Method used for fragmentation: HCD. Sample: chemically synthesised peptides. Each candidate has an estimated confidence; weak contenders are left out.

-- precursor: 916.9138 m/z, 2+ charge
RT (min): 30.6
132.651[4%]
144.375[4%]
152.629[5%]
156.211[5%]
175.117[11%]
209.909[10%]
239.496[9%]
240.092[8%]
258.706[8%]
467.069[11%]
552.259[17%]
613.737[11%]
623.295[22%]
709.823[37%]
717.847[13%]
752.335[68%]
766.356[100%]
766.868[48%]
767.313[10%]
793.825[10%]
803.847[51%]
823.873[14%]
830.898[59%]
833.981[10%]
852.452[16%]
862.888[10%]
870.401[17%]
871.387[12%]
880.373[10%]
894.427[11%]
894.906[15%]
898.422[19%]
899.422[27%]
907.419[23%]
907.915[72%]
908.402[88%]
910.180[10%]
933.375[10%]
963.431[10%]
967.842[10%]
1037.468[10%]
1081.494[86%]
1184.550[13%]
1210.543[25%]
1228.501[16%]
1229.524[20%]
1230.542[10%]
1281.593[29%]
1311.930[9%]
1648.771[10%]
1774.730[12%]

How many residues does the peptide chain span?
16 amino acid residues.

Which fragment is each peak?
175.117 [y1], 552.259 [b4], 623.295 [b5], 709.823 [y13²⁺], 752.335 [b6], 766.356 [y14²⁺], 823.873 [y15²⁺], 870.401 [y8], 907.915 [p-H2O²⁺], 908.402 [p-NH3²⁺], 963.431 [b8], 1081.494 [y10], 1210.543 [y11], 1281.593 [y12]

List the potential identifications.
WDLHAEPNPEAGPEDR, probability 0.99

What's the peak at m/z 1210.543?
m/z 1210.543 is due to y11, that is, the last 11 residues (EPNPEAGPEDR), charge 1+.